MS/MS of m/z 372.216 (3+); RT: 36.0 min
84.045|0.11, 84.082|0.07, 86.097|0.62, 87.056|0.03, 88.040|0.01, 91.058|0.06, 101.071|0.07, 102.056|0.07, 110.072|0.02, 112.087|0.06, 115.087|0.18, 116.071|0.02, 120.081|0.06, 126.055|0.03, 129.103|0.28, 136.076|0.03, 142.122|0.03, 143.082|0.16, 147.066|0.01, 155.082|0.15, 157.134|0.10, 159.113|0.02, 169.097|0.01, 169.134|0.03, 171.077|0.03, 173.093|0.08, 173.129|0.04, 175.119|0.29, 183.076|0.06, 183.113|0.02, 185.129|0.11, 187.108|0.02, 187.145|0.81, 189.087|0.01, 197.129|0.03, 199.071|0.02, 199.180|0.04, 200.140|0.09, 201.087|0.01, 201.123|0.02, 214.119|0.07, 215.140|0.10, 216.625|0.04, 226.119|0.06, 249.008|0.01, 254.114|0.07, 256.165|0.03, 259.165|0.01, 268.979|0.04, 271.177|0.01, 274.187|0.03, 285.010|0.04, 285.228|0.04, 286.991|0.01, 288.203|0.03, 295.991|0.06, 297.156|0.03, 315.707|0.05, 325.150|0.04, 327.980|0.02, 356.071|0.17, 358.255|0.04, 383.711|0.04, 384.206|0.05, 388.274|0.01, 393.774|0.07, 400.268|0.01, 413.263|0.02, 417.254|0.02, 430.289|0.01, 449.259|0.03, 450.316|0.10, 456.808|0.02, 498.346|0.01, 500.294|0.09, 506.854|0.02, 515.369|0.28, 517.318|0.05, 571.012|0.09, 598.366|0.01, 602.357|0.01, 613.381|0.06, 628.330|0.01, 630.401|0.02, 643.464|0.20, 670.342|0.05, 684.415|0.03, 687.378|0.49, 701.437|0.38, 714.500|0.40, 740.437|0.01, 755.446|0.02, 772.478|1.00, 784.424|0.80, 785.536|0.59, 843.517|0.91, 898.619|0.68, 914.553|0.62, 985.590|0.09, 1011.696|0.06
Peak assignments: 175.119 [y1 +R], 430.289 [y3 +VR], 517.318 [y4 +S], 259.165 [y4 2+], 630.401 [y5 +L], 315.707 [y5 2+], 701.437 [y6 +A], 772.478 [y7 +A], 843.517 [y8 +A], 914.553 [y9 +A], 985.590 [y10 +A], 201.087 [b2 +EA], 784.424 [b9], 413.263 [y3-NH3], 500.294 [y4-NH3], 613.381 [y5-NH3], 684.415 [y6-NH3], 755.446 [y7-NH3], 449.259 [y9-NH3 2+], 183.076 [b2-H2O], 254.114 [b3-H2O], 325.150 [b4-H2O], 102.056 [a1], 173.093 [a2], 115.087 [internal-AA-CO], 143.082 [internal-AA], 157.134 [internal-AL-CO], 159.113 [internal-SV-CO], 169.097 [internal-SV-H2O], 173.129 [internal-LS-CO], 183.113 [internal-LS-H2O], 185.129 [internal-AL], 187.108 [internal-SV], 201.123 [internal-LS], 214.119 [internal-AAA], 256.165 [internal-AAL], 84.045 [imm. E-H2O], 86.097 [imm. L/I], 112.087 [imm. R-NH3]
Likeliest peptide: EAAAAALSVRR
Match confidence: very high
PTMs: none
Chemical formula: C46H83N17O15
Matched intensity: 52%
Bonds covered: 10 of 10
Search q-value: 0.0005
Taxon: Homo sapiens

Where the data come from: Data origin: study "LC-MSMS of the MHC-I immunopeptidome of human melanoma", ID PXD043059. Sample origin: Homo sapiens. Sample details: extract: MHC class I immunoprecipitated peptides. Was there a digestion step? No, the peptides were measured without protease treatment. Run on orbitrap.